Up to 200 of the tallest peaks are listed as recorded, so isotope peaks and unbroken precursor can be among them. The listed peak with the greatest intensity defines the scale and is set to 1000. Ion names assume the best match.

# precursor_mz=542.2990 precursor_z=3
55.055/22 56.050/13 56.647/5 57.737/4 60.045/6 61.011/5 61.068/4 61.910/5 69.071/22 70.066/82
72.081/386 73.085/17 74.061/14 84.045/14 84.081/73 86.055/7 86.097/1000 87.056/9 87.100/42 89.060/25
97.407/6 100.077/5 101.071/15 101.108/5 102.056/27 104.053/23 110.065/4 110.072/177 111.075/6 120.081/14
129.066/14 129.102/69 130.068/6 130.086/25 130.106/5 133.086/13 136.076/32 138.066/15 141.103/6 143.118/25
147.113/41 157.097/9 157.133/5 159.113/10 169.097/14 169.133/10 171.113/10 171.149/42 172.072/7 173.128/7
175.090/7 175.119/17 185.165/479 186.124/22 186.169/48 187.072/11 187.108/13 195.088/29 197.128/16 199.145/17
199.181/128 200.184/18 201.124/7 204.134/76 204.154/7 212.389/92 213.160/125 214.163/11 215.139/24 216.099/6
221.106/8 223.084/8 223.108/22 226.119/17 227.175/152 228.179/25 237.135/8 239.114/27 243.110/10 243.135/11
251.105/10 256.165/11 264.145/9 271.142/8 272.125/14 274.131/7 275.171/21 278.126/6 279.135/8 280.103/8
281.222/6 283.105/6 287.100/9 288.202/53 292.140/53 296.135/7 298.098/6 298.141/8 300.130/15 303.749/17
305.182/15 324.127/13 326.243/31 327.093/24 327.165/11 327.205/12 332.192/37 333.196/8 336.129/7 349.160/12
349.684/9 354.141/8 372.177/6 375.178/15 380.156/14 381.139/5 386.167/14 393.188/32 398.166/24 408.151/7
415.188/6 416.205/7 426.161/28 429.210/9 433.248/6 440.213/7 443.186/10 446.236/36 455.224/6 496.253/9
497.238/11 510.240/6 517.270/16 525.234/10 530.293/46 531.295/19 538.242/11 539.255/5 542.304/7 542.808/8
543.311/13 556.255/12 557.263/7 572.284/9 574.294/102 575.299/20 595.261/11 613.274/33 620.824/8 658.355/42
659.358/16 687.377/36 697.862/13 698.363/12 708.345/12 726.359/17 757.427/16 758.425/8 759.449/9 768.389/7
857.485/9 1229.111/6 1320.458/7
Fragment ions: 147.113 -> y1, 74.061 -> y1^2, 204.134 -> y2, 275.171 -> y3, 332.192 -> y4, 446.236 -> y5, 517.270 -> y6, 574.294 -> y7, 687.377 -> y8, 857.485 -> y10, 213.160 -> b2, 129.102 -> y1-H2O, 130.086 -> y1-NH3, 186.124 -> y2-H2O, 187.108 -> y2-NH3, 429.210 -> y5-NH3, 279.135 -> y7-NH3^2, 620.824 -> y13-H2O^2, 697.862 -> y15-H2O^2, 185.165 -> a2, 101.071 -> internal-GA-CO, 129.066 -> internal-GA, 143.118 -> internal-GI-CO, 169.133 -> internal-VP-CO, 171.113 -> internal-GI, 172.072 -> internal-NG, 195.088 -> internal-GH, 197.128 -> internal-VP, 239.114 -> internal-HT, 243.110 -> internal-GAN, 278.126 -> internal-GHT-H2O, 292.140 -> internal-PGH, 296.135 -> internal-GHT, 300.130 -> internal-GANG, 393.188 -> internal-PGHT, 556.255 -> internal-PGHTY, 613.274 -> internal-PGHTYG, 70.066 -> Imm-P, 72.081 -> Imm-V, 84.081 -> Imm-K-NH3, 86.097 -> Imm-L/I, 87.056 -> Imm-N, 101.108 -> Imm-K, 110.072 -> Imm-H, 136.076 -> Imm-Y, 73.085 -> Imm-V M+1, 87.100 -> Imm-L/I M+1, 111.075 -> Imm-H M+1, 130.106 -> y1-H2O M+1, 186.169 -> a2 M+1, 214.163 -> b2 M+1, 333.196 -> y4 M+1, 557.263 -> internal-PGHTY M+1, 575.299 -> y7 M+1, 698.363 -> y15-H2O^2 M+1
Assignment: LVPGHTYGIIGANGAGK
Certainty: 0.99
Close rivals: nothing close
Modifications: none; Monoisotopic mass: 1623.8733 Da; Explained intensity: 67%; Bonds covered: 10 of 16; Protein match: ABC transporter ATP-binding protein (FTRO_0020810, A0A3F3GZG7); Location: 24-40; Protein's organism: Fructobacillus tropaeoli; Neutral mass: 1623.875 Da; Order not shown by the fragments: L1-V2, P3-Y7, G8-I9
Likely interfering peptide: ILVVGAPQTGK (2+), giving 227.175 -> b2, 305.182 -> y3, 326.243 -> b3, 530.293 -> y5, 658.355 -> y7

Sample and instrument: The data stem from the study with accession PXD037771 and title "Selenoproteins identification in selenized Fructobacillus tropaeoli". Sample: Fructobacillus tropaeoli. Sample details: strain: CRL 2034; material: cell-free extract; medium: MRSf; time: 24 h growth; extract: size-exclusion chromatography selenium peak fraction, trypsin digest. The sample was digested using trypsin. Spectra were acquired by HCD fragmentation; the instrument was Q Exactive HF.